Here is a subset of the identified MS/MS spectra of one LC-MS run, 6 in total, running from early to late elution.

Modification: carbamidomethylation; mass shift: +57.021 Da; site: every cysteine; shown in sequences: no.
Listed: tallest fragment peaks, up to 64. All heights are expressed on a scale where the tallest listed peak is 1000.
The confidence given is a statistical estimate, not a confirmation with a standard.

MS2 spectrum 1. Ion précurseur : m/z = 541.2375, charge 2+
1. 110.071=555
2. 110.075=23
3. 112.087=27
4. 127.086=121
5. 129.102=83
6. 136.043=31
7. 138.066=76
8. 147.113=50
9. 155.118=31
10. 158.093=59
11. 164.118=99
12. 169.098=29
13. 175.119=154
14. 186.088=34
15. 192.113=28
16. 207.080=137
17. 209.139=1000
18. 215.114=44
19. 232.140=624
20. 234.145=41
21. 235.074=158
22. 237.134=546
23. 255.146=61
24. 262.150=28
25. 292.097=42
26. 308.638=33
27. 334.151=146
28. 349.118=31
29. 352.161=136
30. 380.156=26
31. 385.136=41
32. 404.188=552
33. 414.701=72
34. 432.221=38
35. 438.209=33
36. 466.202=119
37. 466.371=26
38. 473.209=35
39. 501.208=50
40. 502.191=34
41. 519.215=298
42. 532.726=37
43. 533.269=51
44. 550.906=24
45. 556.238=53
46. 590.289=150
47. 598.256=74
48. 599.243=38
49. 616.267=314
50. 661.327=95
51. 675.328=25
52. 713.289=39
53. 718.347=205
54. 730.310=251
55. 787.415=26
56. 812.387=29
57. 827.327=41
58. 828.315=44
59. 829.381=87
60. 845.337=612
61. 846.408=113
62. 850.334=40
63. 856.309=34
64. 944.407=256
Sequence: HVDNPN(+0.98)GDGR
Confidence: 99%
Could also be: -
Precursor error: +1.8 ppm | Explained intensity: 74% | Neutral mass: 1080.460 Da | Order taken from the database: G7-D8
Interpreted peaks:
1. 110.071=555 (imm H)
2. 110.075=23 (n/a)
3. 112.087=27 (imm R-NH3)
4. 127.086=121 (n/a)
5. 129.102=83 (n/a)
6. 136.043=31 (n/a)
7. 138.066=76 (n/a)
8. 147.113=50 (n/a)
9. 155.118=31 (n/a)
10. 158.093=59 (y1-NH3+)
11. 164.118=99 (n/a)
12. 169.098=29 (n/a)
13. 175.119=154 (y1+)
14. 186.088=34 (n/a)
15. 192.113=28 (n/a)
16. 207.080=137 (n/a)
17. 209.139=1000 (a2+)
18. 215.114=44 (y2-NH3+)
19. 232.140=624 (y2+)
20. 234.145=41 (n/a)
21. 235.074=158 (n/a)
22. 237.134=546 (b2+)
23. 255.146=61 (n/a)
24. 262.150=28 (n/a)
25. 292.097=42 (n/a)
26. 308.638=33 (y6++)
27. 334.151=146 (b3-H2O+)
28. 349.118=31 (n/a)
29. 352.161=136 (b3+)
30. 380.156=26 (n/a)
31. 385.136=41 (int(PN(+0.98)GD))
32. 404.188=552 (y4+)
33. 414.701=72 (n/a)
34. 432.221=38 (n/a)
35. 438.209=33 (a4+)
36. 466.202=119 (b4+)
37. 466.371=26 (n/a)
38. 473.209=35 (n/a)
39. 501.208=50 (y5-H2O+)
40. 502.191=34 (y5-NH3+)
41. 519.215=298 (y5+)
42. 532.726=37 (prec-NH3++)
43. 533.269=51 (n/a)
44. 550.906=24 (n/a)
45. 556.238=53 (n/a)
46. 590.289=150 (n/a)
47. 598.256=74 (y6-H2O+)
48. 599.243=38 (y6-NH3+)
49. 616.267=314 (y6+)
50. 661.327=95 (n/a)
51. 675.328=25 (n/a)
52. 713.289=39 (y7-NH3+)
53. 718.347=205 (n/a)
54. 730.310=251 (y7+)
55. 787.415=26 (n/a)
56. 812.387=29 (n/a)
57. 827.327=41 (y8-H2O+)
58. 828.315=44 (y8-NH3+)
59. 829.381=87 (n/a)
60. 845.337=612 (y8+)
61. 846.408=113 (n/a)
62. 850.334=40 (b8+)
63. 856.309=34 (n/a)
64. 944.407=256 (y9+)

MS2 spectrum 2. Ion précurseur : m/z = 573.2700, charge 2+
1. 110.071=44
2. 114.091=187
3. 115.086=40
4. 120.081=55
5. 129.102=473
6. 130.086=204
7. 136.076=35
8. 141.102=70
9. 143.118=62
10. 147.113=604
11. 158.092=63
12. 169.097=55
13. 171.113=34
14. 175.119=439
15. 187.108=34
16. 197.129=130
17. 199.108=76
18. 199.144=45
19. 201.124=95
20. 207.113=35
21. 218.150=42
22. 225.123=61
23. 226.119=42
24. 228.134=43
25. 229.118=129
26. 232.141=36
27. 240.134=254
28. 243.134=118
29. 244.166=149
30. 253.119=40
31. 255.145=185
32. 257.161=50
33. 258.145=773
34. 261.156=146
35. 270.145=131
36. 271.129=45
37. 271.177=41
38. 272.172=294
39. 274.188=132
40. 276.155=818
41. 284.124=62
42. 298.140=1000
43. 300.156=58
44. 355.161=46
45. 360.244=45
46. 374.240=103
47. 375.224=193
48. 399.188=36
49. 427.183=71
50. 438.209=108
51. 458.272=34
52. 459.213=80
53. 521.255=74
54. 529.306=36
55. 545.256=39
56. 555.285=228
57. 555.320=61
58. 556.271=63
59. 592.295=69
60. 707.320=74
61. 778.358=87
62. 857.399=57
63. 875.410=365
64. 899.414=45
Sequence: (+42.01)-VEPADASGTEK
Confidence: 99%
Could also be: -
Precursor error: +0.6 ppm | Explained intensity: 56% | Neutral mass: 1144.525 Da | Order taken from the database: V1-E2, S7-T9
Interpreted peaks:
1. 110.071=44 (n/a)
2. 114.091=187 (a1+)
3. 115.086=40 (n/a)
4. 120.081=55 (n/a)
5. 129.102=473 (y1-H2O+)
6. 130.086=204 (y1-NH3+)
7. 136.076=35 (n/a)
8. 141.102=70 (n/a)
9. 143.118=62 (n/a)
10. 147.113=604 (y1+)
11. 158.092=63 (n/a)
12. 169.097=55 (n/a)
13. 171.113=34 (n/a)
14. 175.119=439 (n/a)
15. 187.108=34 (n/a)
16. 197.129=130 (n/a)
17. 199.108=76 (n/a)
18. 199.144=45 (n/a)
19. 201.124=95 (n/a)
20. 207.113=35 (n/a)
21. 218.150=42 (n/a)
22. 225.123=61 (n/a)
23. 226.119=42 (n/a)
24. 228.134=43 (n/a)
25. 229.118=129 (n/a)
26. 232.141=36 (n/a)
27. 240.134=254 (n/a)
28. 243.134=118 (a2+)
29. 244.166=149 (n/a)
30. 253.119=40 (b2-H2O+)
31. 255.145=185 (n/a)
32. 257.161=50 (n/a)
33. 258.145=773 (y2-H2O+)
34. 261.156=146 (n/a)
35. 270.145=131 (n/a)
36. 271.129=45 (b2+)
37. 271.177=41 (n/a)
38. 272.172=294 (n/a)
39. 274.188=132 (n/a)
40. 276.155=818 (y2+)
41. 284.124=62 (int(PAD))
42. 298.140=1000 (int(EPA))
43. 300.156=58 (n/a)
44. 355.161=46 (int(PADA))
45. 360.244=45 (n/a)
46. 374.240=103 (n/a)
47. 375.224=193 (n/a)
48. 399.188=36 (n/a)
49. 427.183=71 (n/a)
50. 438.209=108 (y9++)
51. 458.272=34 (n/a)
52. 459.213=80 (n/a)
53. 521.255=74 (y5+)
54. 529.306=36 (n/a)
55. 545.256=39 (n/a)
56. 555.285=228 (n/a)
57. 555.320=61 (n/a)
58. 556.271=63 (n/a)
59. 592.295=69 (y6+)
60. 707.320=74 (y7+)
61. 778.358=87 (y8+)
62. 857.399=57 (y9-H2O+)
63. 875.410=365 (y9+)
64. 899.414=45 (n/a)

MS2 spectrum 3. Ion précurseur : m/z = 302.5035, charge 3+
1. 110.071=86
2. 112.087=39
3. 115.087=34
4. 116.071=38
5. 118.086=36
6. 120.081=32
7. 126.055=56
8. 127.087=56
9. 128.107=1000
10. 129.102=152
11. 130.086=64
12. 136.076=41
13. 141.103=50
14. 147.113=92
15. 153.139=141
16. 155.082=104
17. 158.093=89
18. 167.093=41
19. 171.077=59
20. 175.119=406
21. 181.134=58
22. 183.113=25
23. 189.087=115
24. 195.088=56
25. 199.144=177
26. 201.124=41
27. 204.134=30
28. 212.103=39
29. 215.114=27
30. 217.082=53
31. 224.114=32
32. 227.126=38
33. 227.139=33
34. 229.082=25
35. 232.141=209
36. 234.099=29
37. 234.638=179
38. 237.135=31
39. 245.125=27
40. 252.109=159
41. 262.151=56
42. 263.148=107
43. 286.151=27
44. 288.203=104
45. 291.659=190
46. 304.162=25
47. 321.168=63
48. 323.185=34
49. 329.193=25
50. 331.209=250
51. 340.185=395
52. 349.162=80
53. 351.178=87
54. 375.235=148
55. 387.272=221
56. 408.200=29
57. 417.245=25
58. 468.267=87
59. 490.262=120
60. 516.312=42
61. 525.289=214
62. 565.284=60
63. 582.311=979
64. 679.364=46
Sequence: (+42.01)-LAPGGHVGR
Confidence: 99%
Could also be: -
Precursor error: +0.8 ppm | Explained intensity: 71% | Neutral mass: 904.489 Da | Order taken from the database: L1-A2
Interpreted peaks:
1. 110.071=86 (imm H)
2. 112.087=39 (imm R-NH3)
3. 115.087=34 (n/a)
4. 116.071=38 (n/a)
5. 118.086=36 (n/a)
6. 120.081=32 (n/a)
7. 126.055=56 (n/a)
8. 127.087=56 (int(PG-CO))
9. 128.107=1000 (a1+)
10. 129.102=152 (n/a)
11. 130.086=64 (n/a)
12. 136.076=41 (n/a)
13. 141.103=50 (n/a)
14. 147.113=92 (n/a)
15. 153.139=141 (n/a)
16. 155.082=104 (int(PG))
17. 158.093=89 (y1-NH3+)
18. 167.093=41 (int(GH-CO))
19. 171.077=59 (n/a)
20. 175.119=406 (y1+)
21. 181.134=58 (n/a)
22. 183.113=25 (n/a)
23. 189.087=115 (n/a)
24. 195.088=56 (int(GH))
25. 199.144=177 (a2+)
26. 201.124=41 (n/a)
27. 204.134=30 (n/a)
28. 212.103=39 (int(PGG))
29. 215.114=27 (y2-NH3+)
30. 217.082=53 (n/a)
31. 224.114=32 (n/a)
32. 227.126=38 (y7+++)
33. 227.139=33 (b2+)
34. 229.082=25 (n/a)
35. 232.141=209 (y2+)
36. 234.099=29 (n/a)
37. 234.638=179 (y4++)
38. 237.135=31 (int(HV))
39. 245.125=27 (n/a)
40. 252.109=159 (int(GGH))
41. 262.151=56 (n/a)
42. 263.148=107 (y5++)
43. 286.151=27 (n/a)
44. 288.203=104 (n/a)
45. 291.659=190 (y6++)
46. 304.162=25 (n/a)
47. 321.168=63 (n/a)
48. 323.185=34 (n/a)
49. 329.193=25 (n/a)
50. 331.209=250 (y3+)
51. 340.185=395 (y7++)
52. 349.162=80 (int(PGGH))
53. 351.178=87 (int(GGHV))
54. 375.235=148 (n/a)
55. 387.272=221 (n/a)
56. 408.200=29 (n/a)
57. 417.245=25 (n/a)
58. 468.267=87 (y4+)
59. 490.262=120 (n/a)
60. 516.312=42 (n/a)
61. 525.289=214 (y5+)
62. 565.284=60 (y6-NH3+)
63. 582.311=979 (y6+)
64. 679.364=46 (y7+)

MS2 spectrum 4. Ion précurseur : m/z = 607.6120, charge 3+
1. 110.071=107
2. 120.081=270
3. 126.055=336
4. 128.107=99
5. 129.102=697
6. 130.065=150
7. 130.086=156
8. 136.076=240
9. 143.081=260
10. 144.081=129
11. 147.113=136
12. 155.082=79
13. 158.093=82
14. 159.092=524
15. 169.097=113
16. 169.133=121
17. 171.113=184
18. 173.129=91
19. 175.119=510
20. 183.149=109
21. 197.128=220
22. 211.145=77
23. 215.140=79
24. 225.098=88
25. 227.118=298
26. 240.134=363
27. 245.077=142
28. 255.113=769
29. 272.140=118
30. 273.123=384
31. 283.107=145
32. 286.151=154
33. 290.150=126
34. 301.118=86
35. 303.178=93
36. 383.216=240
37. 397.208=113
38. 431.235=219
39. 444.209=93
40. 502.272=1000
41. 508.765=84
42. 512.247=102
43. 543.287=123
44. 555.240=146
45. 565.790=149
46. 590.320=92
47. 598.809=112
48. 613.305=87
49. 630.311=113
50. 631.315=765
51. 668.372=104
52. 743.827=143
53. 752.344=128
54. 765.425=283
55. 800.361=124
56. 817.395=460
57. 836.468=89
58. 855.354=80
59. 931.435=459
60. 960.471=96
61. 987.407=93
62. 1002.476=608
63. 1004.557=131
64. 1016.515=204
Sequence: (+42.01)-QFEDEKANWEAQQR
Confidence: 99%
Could also be: -
Precursor error: +0.9 ppm | Explained intensity: 48% | Neutral mass: 1819.814 Da | Order taken from the database: Q1-F2, E3-D4
Interpreted peaks:
1. 110.071=107 (n/a)
2. 120.081=270 (imm F)
3. 126.055=336 (n/a)
4. 128.107=99 (n/a)
5. 129.102=697 (n/a)
6. 130.065=150 (n/a)
7. 130.086=156 (n/a)
8. 136.076=240 (n/a)
9. 143.081=260 (a1+)
10. 144.081=129 (n/a)
11. 147.113=136 (n/a)
12. 155.082=79 (n/a)
13. 158.093=82 (y1-NH3+)
14. 159.092=524 (imm W)
15. 169.097=113 (n/a)
16. 169.133=121 (n/a)
17. 171.113=184 (n/a)
18. 173.129=91 (n/a)
19. 175.119=510 (y1+)
20. 183.149=109 (n/a)
21. 197.128=220 (n/a)
22. 211.145=77 (n/a)
23. 215.140=79 (n/a)
24. 225.098=88 (n/a)
25. 227.118=298 (n/a)
26. 240.134=363 (n/a)
27. 245.077=142 (int(ED))
28. 255.113=769 (n/a)
29. 272.140=118 (n/a)
30. 273.123=384 (n/a)
31. 283.107=145 (n/a)
32. 286.151=154 (y2-NH3+)
33. 290.150=126 (a2+)
34. 301.118=86 (b2-NH3+)
35. 303.178=93 (y2+)
36. 383.216=240 (n/a)
37. 397.208=113 (n/a)
38. 431.235=219 (y3+)
39. 444.209=93 (int(DEKA))
40. 502.272=1000 (y4+)
41. 508.765=84 (n/a)
42. 512.247=102 (n/a)
43. 543.287=123 (n/a)
44. 555.240=146 (n/a)
45. 565.790=149 (y9++)
46. 590.320=92 (n/a)
47. 598.809=112 (n/a)
48. 613.305=87 (y5-H2O+)
49. 630.311=113 (y10++)
50. 631.315=765 (y5+)
51. 668.372=104 (n/a)
52. 743.827=143 (y12-NH3++)
53. 752.344=128 (y12++)
54. 765.425=283 (n/a)
55. 800.361=124 (y6-NH3+)
56. 817.395=460 (y6+)
57. 836.468=89 (n/a)
58. 855.354=80 (n/a)
59. 931.435=459 (y7+)
60. 960.471=96 (n/a)
61. 987.407=93 (b8-NH3+)
62. 1002.476=608 (y8+)
63. 1004.557=131 (n/a)
64. 1016.515=204 (n/a)

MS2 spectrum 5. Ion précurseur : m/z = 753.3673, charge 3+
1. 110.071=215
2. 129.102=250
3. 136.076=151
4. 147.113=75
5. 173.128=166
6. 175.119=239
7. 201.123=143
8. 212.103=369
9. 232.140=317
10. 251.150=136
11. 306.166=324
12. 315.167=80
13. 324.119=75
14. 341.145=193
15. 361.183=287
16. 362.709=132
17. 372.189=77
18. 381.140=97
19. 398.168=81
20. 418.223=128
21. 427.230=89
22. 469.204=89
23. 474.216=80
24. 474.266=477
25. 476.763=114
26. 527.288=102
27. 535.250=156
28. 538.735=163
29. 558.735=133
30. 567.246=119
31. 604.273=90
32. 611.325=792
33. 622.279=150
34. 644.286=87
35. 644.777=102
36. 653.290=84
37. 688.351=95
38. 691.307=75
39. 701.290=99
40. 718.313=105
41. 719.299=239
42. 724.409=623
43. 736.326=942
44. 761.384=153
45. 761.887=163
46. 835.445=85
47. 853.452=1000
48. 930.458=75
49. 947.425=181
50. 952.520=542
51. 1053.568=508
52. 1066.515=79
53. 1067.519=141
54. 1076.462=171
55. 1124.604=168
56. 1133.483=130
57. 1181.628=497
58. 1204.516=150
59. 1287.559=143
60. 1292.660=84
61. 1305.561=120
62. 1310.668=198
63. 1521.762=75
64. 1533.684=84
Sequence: KGEGYSNPNEGATVEIHLEGR selected as M+1
Confidence: 90%
Could also be: -
Explained intensity: 92% | Neutral mass: 2257.080 Da (M+1 peak) | Order taken from the database: K1-E3, P8-N9
Interpreted peaks:
1. 110.071=215 (imm H)
2. 129.102=250 (n/a)
3. 136.076=151 (imm Y)
4. 147.113=75 (n/a)
5. 173.128=166 (int(TV-CO))
6. 175.119=239 (y1+)
7. 201.123=143 (int(TV))
8. 212.103=369 (int(NP))
9. 232.140=317 (y2+)
10. 251.150=136 (int(IH))
11. 306.166=324 (y5++)
12. 315.167=80 (b3+)
13. 324.119=75 (n/a)
14. 341.145=193 (int(PNE))
15. 361.183=287 (y3+)
16. 362.709=132 (y6++)
17. 372.189=77 (b4+)
18. 381.140=97 (n/a)
19. 398.168=81 (int(PNEG))
20. 418.223=128 (y7-H2O++)
21. 427.230=89 (y7++)
22. 469.204=89 (int(PNEGA))
23. 474.216=80 (b9++)
24. 474.266=477 (y4+)
25. 476.763=114 (y8++)
26. 527.288=102 (y9++)
27. 535.250=156 (b5+)
28. 538.735=163 (b10++)
29. 558.735=133 (b11-NH3++)
30. 567.246=119 (b11++)
31. 604.273=90 (b6-H2O+)
32. 611.325=792 (y5+)
33. 622.279=150 (b6+)
34. 644.286=87 (b13-H2O++)
35. 644.777=102 (b13-NH3++)
36. 653.290=84 (b13++)
37. 688.351=95 (n/a)
38. 691.307=75 (n/a)
39. 701.290=99 (n/a)
40. 718.313=105 (b7-H2O+)
41. 719.299=239 (b7-NH3+)
42. 724.409=623 (y6+)
43. 736.326=942 (b7+)
44. 761.384=153 (y14++)
45. 761.887=163 (y14++ M+1)
46. 835.445=85 (y7-H2O+)
47. 853.452=1000 (y7+)
48. 930.458=75 (n/a)
49. 947.425=181 (b9+)
50. 952.520=542 (y8+)
51. 1053.568=508 (y9+)
52. 1066.515=79 (n/a)
53. 1067.519=141 (n/a)
54. 1076.462=171 (b10+)
55. 1124.604=168 (y10+)
56. 1133.483=130 (b11+)
57. 1181.628=497 (y11+)
58. 1204.516=150 (b12+)
59. 1287.559=143 (b13-H2O+)
60. 1292.660=84 (y12-H2O+)
61. 1305.561=120 (b13+)
62. 1310.668=198 (y12+)
63. 1521.762=75 (y14+)
64. 1533.684=84 (b15+)

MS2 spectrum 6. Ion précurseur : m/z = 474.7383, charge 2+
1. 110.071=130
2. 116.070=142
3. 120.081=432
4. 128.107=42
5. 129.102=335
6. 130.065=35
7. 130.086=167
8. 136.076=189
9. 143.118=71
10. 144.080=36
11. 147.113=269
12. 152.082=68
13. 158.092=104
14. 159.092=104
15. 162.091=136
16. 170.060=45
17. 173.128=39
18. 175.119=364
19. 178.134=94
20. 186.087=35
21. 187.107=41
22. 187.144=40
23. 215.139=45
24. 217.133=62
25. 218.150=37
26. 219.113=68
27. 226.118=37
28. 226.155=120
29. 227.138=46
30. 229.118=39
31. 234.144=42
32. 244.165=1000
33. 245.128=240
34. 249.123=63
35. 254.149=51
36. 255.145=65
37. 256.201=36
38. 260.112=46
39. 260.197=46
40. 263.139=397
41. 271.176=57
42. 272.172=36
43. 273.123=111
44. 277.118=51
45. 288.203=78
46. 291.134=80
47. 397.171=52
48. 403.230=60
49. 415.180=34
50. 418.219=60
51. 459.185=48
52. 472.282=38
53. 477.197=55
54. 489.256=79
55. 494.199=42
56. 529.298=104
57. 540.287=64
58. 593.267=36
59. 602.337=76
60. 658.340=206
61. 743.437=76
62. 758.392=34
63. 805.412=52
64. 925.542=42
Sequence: (+42.01)-TFEGIDPK
Confidence: 99%
Could also be: -
Precursor error: +2.1 ppm | Explained intensity: 55% | Neutral mass: 947.462 Da | Order taken from the database: I5-D6
Interpreted peaks:
1. 110.071=130 (n/a)
2. 116.070=142 (a1+)
3. 120.081=432 (imm F)
4. 128.107=42 (n/a)
5. 129.102=335 (y1-H2O+)
6. 130.065=35 (n/a)
7. 130.086=167 (y1-NH3+)
8. 136.076=189 (n/a)
9. 143.118=71 (n/a)
10. 144.080=36 (n/a)
11. 147.113=269 (y1+)
12. 152.082=68 (n/a)
13. 158.092=104 (n/a)
14. 159.092=104 (n/a)
15. 162.091=136 (n/a)
16. 170.060=45 (n/a)
17. 173.128=39 (n/a)
18. 175.119=364 (n/a)
19. 178.134=94 (n/a)
20. 186.087=35 (n/a)
21. 187.107=41 (n/a)
22. 187.144=40 (n/a)
23. 215.139=45 (n/a)
24. 217.133=62 (n/a)
25. 218.150=37 (n/a)
26. 219.113=68 (n/a)
27. 226.118=37 (n/a)
28. 226.155=120 (y2-H2O+)
29. 227.138=46 (y2-NH3+)
30. 229.118=39 (int(ID))
31. 234.144=42 (n/a)
32. 244.165=1000 (y2+)
33. 245.128=240 (n/a)
34. 249.123=63 (int(FE-CO))
35. 254.149=51 (n/a)
36. 255.145=65 (n/a)
37. 256.201=36 (n/a)
38. 260.112=46 (n/a)
39. 260.197=46 (n/a)
40. 263.139=397 (a2+)
41. 271.176=57 (n/a)
42. 272.172=36 (n/a)
43. 273.123=111 (b2-H2O+)
44. 277.118=51 (int(FE))
45. 288.203=78 (n/a)
46. 291.134=80 (b2+)
47. 397.171=52 (n/a)
48. 403.230=60 (n/a)
49. 415.180=34 (int(EGID))
50. 418.219=60 (n/a)
51. 459.185=48 (b4-H2O+)
52. 472.282=38 (y4+)
53. 477.197=55 (b4+)
54. 489.256=79 (n/a)
55. 494.199=42 (n/a)
56. 529.298=104 (y5+)
57. 540.287=64 (n/a)
58. 593.267=36 (n/a)
59. 602.337=76 (n/a)
60. 658.340=206 (y6+)
61. 743.437=76 (n/a)
62. 758.392=34 (n/a)
63. 805.412=52 (y7+)
64. 925.542=42 (n/a)

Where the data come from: Organism: Homo sapiens. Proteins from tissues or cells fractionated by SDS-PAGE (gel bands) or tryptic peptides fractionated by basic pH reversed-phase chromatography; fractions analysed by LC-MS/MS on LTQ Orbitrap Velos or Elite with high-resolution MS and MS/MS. Recorded for this sample: clinical group: histologically normal; time: adult; material: testis; extract: SDS-PAGE gel protein fractionation; method: gel fractionation, LTQ Orbitrap Elite; fraction: 14. Peptides were generated by digestion with trypsin. Fragmented using HCD.